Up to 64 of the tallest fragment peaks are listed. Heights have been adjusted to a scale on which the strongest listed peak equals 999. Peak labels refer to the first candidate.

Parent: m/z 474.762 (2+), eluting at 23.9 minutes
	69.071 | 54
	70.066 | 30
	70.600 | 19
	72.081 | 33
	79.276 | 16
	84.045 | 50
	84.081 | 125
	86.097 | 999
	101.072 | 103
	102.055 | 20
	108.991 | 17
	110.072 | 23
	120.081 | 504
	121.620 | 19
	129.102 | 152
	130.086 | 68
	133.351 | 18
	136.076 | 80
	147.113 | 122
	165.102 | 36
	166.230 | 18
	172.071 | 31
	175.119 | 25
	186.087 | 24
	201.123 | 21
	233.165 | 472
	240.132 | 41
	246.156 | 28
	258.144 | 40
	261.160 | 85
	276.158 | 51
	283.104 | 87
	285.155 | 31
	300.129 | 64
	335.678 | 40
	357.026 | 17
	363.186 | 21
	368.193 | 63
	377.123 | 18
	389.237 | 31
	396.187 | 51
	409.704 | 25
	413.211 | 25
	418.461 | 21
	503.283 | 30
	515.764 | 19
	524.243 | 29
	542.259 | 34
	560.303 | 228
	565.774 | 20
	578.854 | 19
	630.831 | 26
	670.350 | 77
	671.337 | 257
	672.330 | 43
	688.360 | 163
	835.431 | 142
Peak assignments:
m/z 147.113: y1 +K
m/z 276.158: y2 +E
m/z 389.237: y3 +L
m/z 503.283: y4 +N
m/z 560.303: y5 +G
m/z 688.360: y6 +Q
m/z 835.431: y7 +F
m/z 261.160: b2 +IF
m/z 129.102: y1-H2O
m/z 130.086: y1-NH3
m/z 258.144: y2-H2O
m/z 670.350: y6-H2O
m/z 671.337: y6-NH3
m/z 335.678: y6-H2O^2
m/z 409.704: y7-NH3^2
m/z 233.165: a2
m/z 172.071: int(GN)
m/z 186.087: int(QG)
m/z 285.155: int(GNL)
m/z 300.129: int(QGN)
m/z 413.211: int(QGNL)
m/z 84.045: imm. E-H2O
m/z 84.081: imm. K-NH3
m/z 86.097: imm. L/I
m/z 101.072: imm. Q
m/z 102.055: imm. E
m/z 120.081: imm. F
ID: IFQGNLEK
Probability correct: 99%
Close rivals: -
Modified residues: none
Molecular formula: C43H69N11O13
Theoretical neutral mass: 947.5076 Da
Share of listed intensity explained: 81%
Bonds covered: 7 of 7
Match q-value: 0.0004
Protein match: Rieske domain-containing protein (ASPBRDRAFT_200894, A0A1L9U4J5)
Residues: 317-324
Observed mass: 947.509 Da
Order taken from the database: none

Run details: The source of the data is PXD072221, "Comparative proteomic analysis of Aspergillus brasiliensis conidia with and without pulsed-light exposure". The sample derives from Aspergillus brasiliensis CBS 101740. Conditions of this sample: strain: CBS 101740; material: conidia; treatment: pulsed light; dose: 1.24 J/cm2. Cleaved with trypsin. Instrument of acquisition: Q Exactive HF.